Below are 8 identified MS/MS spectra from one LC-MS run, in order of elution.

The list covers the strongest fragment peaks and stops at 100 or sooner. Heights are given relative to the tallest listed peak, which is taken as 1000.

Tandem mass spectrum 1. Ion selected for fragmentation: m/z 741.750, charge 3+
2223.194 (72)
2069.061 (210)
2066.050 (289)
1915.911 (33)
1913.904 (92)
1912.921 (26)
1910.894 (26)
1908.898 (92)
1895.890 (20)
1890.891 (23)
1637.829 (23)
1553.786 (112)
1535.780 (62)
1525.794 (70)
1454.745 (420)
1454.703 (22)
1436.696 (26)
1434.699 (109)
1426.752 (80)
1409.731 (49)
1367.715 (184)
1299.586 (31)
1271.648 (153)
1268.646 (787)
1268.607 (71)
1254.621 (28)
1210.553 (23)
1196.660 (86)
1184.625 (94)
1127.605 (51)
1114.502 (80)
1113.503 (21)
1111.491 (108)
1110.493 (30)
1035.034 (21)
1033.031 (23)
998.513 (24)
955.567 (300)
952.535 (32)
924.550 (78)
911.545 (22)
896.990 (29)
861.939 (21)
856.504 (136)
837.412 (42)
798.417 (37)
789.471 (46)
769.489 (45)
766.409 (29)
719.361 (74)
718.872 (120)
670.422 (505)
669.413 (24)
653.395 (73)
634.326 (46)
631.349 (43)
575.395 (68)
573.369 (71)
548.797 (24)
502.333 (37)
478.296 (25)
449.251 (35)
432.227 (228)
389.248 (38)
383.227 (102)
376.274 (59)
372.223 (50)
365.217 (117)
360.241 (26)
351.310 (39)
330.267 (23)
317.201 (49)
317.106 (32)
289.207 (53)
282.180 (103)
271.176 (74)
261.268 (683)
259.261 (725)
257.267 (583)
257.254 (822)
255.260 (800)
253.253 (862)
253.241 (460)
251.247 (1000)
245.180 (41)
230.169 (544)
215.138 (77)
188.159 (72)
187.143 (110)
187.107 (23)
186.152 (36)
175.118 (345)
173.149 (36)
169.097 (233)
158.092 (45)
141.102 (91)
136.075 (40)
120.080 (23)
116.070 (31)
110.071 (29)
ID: (tmt)-SDK(tmt)YSGGDVSVPALTIR
Estimated confidence: 0.99
Backbone bonds with an ion: 10 of 16
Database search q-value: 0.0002
Residues the ladder does not order: K3-D8, T15-I16
Peak annotations: {"immonium Y": 136.075, "y1-NH3+": 158.092, "y1+": 175.118, "tag ion": 230.169, "y2-NH3+": 271.176, "int(PAL)": 282.180, "a1+": 289.207, "int(SGGD)": 317.106, "b1+": 317.201, "y3-NH3+": 372.223, "int(VSVP)": 383.227, "y3+": 389.248, "b2+": 432.227, "y9++": 478.296, "y4+": 502.333, "y5+": 573.369, "y6-NH3+": 653.395, "y6+": 670.422, "b10-H2O++": 718.872, "b10-NH3++": 719.361, "y7+": 769.489, "b8+": 1268.646, "b9+": 1367.715, "a10+": 1426.752, "b10+": 1454.745}

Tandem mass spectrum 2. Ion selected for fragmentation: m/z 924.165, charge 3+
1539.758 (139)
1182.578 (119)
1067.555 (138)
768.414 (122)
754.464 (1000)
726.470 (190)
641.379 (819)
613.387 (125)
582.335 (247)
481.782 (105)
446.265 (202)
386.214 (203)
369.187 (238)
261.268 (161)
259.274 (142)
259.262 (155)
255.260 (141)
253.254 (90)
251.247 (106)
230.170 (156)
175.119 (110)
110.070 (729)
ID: (tmt)-NTPVIHALGVTQQDEAVWPVPNR
Estimated confidence: 0.99
Backbone bonds with an ion: 11 of 22
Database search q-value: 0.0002
Residues the ladder does not order: N1-V4, L8-V10, T11-Q13, E15-V17, P19-V20, P21-N22
Peak annotations: {"immonium H": 110.070, "y1+": 175.119, "tag ion": 230.170, "y3-NH3+": 369.187, "y3+": 386.214, "b6++": 446.265, "b7++": 481.782, "y5+": 582.335, "a4+": 613.387, "b4+": 641.379, "a5+": 726.470, "b5+": 754.464, "y6+": 768.414, "y9+": 1067.555, "y10+": 1182.578, "y13+": 1539.758}

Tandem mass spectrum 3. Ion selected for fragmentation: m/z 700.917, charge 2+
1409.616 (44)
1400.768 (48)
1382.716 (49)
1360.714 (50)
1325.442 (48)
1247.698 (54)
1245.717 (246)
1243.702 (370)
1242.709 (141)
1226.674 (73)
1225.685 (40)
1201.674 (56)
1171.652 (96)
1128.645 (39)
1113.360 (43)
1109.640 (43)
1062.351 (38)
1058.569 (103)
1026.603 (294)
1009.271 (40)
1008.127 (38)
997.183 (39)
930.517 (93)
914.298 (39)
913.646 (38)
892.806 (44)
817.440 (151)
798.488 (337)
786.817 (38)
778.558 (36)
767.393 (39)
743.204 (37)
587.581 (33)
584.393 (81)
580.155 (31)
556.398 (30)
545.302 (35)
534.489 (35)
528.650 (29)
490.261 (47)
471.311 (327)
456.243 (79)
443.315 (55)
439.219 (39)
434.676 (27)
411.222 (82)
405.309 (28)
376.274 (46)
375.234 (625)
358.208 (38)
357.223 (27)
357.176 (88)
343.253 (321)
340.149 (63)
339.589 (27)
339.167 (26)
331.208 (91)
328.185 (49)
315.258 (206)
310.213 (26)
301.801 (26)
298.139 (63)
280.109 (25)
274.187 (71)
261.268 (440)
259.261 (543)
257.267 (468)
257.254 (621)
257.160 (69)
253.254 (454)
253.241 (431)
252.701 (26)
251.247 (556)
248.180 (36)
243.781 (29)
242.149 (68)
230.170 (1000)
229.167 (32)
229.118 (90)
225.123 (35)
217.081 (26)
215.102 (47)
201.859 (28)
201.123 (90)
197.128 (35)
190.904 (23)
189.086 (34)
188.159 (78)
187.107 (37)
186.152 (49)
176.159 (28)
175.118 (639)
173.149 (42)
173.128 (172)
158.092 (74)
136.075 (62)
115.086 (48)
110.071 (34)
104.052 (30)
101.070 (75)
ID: (tmt)-LQLDVLDTVR
Estimated confidence: 0.99
Backbone bonds with an ion: 8 of 9
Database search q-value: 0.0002
Residues the ladder does not order: D4-V5
Peak annotations: {"immonium Q": 101.070, "y1-NH3+": 158.092, "y1+": 175.118, "tag ion": 230.170, "y2-NH3+": 257.160, "y2+": 274.187, "a1+": 315.258, "int(LDV)": 328.185, "b1+": 343.253, "int(QLD)": 357.176, "y3-H2O+": 357.223, "y3-NH3+": 358.208, "y3+": 375.234, "a2+": 443.315, "int(QLDV)": 456.243, "b2+": 471.311, "y4+": 490.261, "a3+": 556.398, "b3+": 584.393, "b5+": 798.488, "y7+": 817.440, "y8+": 930.517, "b7+": 1026.603, "b8-H2O+": 1109.640}

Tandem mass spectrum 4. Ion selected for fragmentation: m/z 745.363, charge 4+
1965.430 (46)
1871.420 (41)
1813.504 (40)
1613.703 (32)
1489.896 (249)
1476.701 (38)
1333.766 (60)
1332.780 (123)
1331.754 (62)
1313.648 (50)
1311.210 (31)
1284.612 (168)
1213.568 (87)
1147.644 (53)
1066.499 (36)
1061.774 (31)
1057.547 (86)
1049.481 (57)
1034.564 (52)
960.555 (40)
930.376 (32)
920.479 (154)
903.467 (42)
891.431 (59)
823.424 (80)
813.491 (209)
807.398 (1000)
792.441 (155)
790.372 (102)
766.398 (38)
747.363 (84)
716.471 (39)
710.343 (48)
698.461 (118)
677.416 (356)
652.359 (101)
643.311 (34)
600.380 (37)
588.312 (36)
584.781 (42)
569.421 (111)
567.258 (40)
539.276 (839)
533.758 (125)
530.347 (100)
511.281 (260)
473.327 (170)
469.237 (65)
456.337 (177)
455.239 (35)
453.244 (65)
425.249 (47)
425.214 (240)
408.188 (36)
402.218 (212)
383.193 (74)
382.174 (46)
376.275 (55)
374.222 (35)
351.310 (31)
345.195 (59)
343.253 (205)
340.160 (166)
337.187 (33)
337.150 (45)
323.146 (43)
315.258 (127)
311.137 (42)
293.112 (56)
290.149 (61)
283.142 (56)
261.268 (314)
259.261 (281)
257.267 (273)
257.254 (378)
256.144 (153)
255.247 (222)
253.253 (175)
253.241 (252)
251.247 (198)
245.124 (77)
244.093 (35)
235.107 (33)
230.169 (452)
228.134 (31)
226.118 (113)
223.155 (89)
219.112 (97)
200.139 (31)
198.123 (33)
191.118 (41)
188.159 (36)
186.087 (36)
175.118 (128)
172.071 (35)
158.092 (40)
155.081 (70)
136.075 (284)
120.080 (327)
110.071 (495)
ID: (tmt)-DGHINGNEFAAFYANAHIPGLDYSR
Estimated confidence: 0.99
Backbone bonds with an ion: 17 of 24
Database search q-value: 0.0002
Residues the ladder does not order: A11-Y13, A14-A16, G20-D22, Y23-S24
Peak annotations: {"immonium H": 110.071, "immonium F": 120.080, "immonium Y": 136.075, "int(PG)": 155.081, "y1-NH3+": 158.092, "int(NG)": 172.071, "y1+": 175.118, "int(AN)": 186.087, "int(FA-CO)": 191.118, "int(IN-CO)": 200.139, "int(FA)": 219.112, "int(IN)": 228.134, "tag ion": 230.169, "int(YA)": 235.107, "int(NE)": 244.093, "y2-NH3+": 245.124, "int(FY-CO)": 283.142, "int(FAA)": 290.149, "int(FY)": 311.137, "int(NAH)": 323.146, "b1+": 345.195, "a2+": 374.222, "int(AFY)": 382.174, "int(PGLD)": 383.193, "b2+": 402.218, "y3-NH3+": 408.188, "y3+": 425.214, "b7++": 469.237, "a3+": 511.281, "b8++": 533.758, "b3+": 539.276, "b4+": 652.359, "y6+": 710.343, "b5+": 766.398, "y7-NH3+": 790.372, "y7+": 807.398, "b6+": 823.424, "y8+": 920.479, "b8-NH3+": 1049.481, "y9+": 1057.547, "b8+": 1066.499, "b9+": 1213.568, "b10+": 1284.612, "y12+": 1313.648}

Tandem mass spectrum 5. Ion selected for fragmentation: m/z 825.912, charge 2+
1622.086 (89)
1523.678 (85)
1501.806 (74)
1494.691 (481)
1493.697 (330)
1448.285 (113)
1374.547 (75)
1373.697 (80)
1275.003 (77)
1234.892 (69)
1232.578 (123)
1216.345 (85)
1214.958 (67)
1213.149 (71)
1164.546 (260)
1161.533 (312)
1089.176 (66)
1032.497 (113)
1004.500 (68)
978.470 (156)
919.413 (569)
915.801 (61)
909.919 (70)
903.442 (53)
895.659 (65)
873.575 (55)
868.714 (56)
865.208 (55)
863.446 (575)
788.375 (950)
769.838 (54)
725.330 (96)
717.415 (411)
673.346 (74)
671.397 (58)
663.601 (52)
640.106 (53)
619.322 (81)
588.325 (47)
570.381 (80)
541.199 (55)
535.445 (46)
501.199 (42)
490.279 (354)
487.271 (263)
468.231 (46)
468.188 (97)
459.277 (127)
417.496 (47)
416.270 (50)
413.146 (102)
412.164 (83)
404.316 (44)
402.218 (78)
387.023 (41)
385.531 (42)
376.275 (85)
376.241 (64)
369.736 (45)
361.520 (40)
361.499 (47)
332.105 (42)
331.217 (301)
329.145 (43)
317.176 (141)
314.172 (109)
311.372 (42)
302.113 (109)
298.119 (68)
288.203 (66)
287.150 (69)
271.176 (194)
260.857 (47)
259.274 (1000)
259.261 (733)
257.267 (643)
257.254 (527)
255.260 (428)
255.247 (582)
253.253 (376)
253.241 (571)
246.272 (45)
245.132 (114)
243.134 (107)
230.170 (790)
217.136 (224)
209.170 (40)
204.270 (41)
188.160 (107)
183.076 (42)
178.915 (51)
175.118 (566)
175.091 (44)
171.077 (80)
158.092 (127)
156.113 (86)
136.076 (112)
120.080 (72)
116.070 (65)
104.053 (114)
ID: (tmt)-EQWDMLEAMIR
Estimated confidence: 0.99
Backbone bonds with an ion: 9 of 10
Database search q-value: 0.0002
Residues the ladder does not order: E1-Q2
Peak annotations: {"immonium M": 104.053, "y1-NH3+": 158.092, "y1+": 175.118, "tag ion": 230.170, "y2-NH3+": 271.176, "y2+": 288.203, "int(LEA)": 314.172, "a1+": 331.217, "y3-NH3+": 402.218, "a2+": 459.277, "b2+": 487.271, "y4+": 490.279, "y5+": 619.322, "b3+": 673.346, "b4+": 788.375, "y7+": 863.446, "b5+": 919.413, "y8+": 978.470, "a6+": 1004.500, "b6+": 1032.497, "b7+": 1161.533, "y9+": 1164.546, "b8+": 1232.578}

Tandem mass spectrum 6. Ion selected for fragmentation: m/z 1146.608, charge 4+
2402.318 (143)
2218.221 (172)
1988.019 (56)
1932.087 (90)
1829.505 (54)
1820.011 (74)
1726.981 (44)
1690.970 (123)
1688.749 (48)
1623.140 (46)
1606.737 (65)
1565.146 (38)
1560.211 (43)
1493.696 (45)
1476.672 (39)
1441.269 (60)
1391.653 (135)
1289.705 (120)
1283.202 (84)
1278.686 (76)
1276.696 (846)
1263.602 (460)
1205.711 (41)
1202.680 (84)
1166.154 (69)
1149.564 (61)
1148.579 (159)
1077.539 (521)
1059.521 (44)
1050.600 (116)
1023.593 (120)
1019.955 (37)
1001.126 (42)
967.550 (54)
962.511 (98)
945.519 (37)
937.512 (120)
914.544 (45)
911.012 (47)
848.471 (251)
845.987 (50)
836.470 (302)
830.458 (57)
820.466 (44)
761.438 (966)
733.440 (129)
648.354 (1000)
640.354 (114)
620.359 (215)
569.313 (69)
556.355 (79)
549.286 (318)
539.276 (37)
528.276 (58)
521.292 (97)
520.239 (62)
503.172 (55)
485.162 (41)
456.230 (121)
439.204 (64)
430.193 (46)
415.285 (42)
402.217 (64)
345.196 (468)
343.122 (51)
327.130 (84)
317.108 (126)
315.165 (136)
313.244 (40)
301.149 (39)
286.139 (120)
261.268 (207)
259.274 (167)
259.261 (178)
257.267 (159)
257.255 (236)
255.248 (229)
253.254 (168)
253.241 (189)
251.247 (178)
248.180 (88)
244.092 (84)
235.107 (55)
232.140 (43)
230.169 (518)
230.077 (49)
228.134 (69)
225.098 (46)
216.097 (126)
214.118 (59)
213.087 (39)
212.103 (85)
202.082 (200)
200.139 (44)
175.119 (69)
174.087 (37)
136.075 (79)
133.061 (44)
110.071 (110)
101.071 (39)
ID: (tmt)-NGFVISNDADQTNVSNIYAIGDILEGK(tmt)PELTPVAIHSGR
Estimated confidence: 0.90
Backbone bonds with an ion: 16 of 38
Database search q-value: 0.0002
Residues the ladder does not order: N1-I17, G21-D22, G26-K27, P28-E29, P32-V33, H36-S37
Peak annotations: {"immonium Q": 101.071, "immonium H": 110.071, "immonium Y": 136.075, "y1+": 175.119, "y6+++": 214.118, "tag ion": 230.169, "y2+": 232.140, "int(IGD)": 286.139, "int(NVS)": 301.149, "int(ISN)": 315.165, "int(SND)": 317.108, "int(ISND)": 430.193, "y4-NH3+": 439.204, "y4+": 456.230, "y5+": 569.313, "y6+": 640.354, "b6-NH3+": 830.458, "y8+": 836.470, "y14++": 845.987, "y9+": 937.512, "y17++": 1023.593, "y10+": 1050.600, "b8-NH3+": 1059.521, "y20++": 1166.154, "y12+": 1276.696, "y22++": 1283.202, "y14+": 1690.970, "y15+": 1820.011, "y19+": 2218.221, "y21+": 2402.318}

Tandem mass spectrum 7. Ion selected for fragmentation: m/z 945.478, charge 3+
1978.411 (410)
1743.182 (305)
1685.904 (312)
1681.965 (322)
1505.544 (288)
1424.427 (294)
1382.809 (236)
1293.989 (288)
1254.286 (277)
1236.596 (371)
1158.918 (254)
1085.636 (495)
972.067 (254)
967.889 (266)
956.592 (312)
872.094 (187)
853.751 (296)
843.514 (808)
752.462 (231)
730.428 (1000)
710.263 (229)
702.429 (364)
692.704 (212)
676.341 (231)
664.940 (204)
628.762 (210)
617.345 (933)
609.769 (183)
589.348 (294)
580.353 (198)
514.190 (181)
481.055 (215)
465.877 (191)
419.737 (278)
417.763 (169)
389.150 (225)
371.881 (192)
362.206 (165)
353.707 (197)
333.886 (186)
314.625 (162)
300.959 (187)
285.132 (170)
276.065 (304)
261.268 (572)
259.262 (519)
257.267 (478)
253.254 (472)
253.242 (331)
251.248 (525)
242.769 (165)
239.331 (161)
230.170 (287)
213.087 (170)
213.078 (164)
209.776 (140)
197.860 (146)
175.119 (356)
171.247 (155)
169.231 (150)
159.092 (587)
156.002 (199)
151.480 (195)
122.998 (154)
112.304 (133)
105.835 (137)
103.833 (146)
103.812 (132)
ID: (tmt)-ATSQLLLEPDWDSTMQIC(cam)DIIR
Estimated confidence: 0.90
Backbone bonds with an ion: 8 of 21
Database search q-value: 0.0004
Residues the ladder does not order: A1-Q4, P9-D12, S13-I17, C18-I21
Peak annotations: {"immonium W": 159.092, "y1+": 175.119, "tag ion": 230.170, "int(IC(cam)D)": 389.150, "int(PDWD)": 514.190, "a4+": 589.348, "b4+": 617.345, "y5+": 676.341, "a5+": 702.429, "b5+": 730.428, "b6+": 843.514, "b7+": 956.592, "b8+": 1085.636, "y10+": 1236.596}

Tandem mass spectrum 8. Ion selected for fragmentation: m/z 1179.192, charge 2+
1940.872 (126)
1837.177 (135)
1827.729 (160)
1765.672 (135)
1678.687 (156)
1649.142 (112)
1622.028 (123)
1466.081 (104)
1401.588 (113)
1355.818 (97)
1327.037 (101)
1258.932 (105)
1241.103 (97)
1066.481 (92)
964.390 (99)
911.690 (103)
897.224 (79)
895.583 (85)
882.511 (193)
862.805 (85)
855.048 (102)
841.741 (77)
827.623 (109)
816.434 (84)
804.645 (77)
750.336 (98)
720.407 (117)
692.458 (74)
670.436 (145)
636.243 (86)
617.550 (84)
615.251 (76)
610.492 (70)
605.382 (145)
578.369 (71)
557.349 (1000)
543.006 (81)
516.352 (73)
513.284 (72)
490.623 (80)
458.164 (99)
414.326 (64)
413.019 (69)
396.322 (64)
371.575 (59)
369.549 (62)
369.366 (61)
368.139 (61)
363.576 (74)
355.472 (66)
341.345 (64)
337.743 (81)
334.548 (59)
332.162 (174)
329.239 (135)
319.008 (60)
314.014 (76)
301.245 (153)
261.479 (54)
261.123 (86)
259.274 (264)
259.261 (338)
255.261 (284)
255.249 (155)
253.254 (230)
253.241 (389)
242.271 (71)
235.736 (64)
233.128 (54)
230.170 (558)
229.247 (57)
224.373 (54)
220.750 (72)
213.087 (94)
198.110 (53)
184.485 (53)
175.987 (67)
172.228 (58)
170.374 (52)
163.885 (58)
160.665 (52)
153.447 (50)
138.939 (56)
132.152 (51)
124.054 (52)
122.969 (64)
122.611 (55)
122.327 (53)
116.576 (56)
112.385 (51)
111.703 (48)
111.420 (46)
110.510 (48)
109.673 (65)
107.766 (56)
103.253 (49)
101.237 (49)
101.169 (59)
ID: (tmt)-VLDLPDVPYALLVDAGTK(tmt)
Estimated confidence: 0.90
Backbone bonds with an ion: 6 of 17
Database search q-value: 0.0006
Residues the ladder does not order: L2-D3, P5-D6, V7-V13, A15-K18
Peak annotations: {"tag ion": 230.170, "a1+": 301.245, "b1+": 329.239, "a2+": 414.326, "b3+": 557.349, "y4+": 605.382, "b4+": 670.436, "y5+": 720.407, "b6+": 882.511}

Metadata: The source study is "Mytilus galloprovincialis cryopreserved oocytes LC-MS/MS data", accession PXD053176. Organism of origin: Mytilus galloprovincialis. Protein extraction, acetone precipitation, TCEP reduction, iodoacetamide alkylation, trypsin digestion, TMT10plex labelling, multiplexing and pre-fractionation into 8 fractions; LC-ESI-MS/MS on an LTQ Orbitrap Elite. Digestion of the proteins employed trypsin. The peptides were measured on LTQ Orbitrap Elite.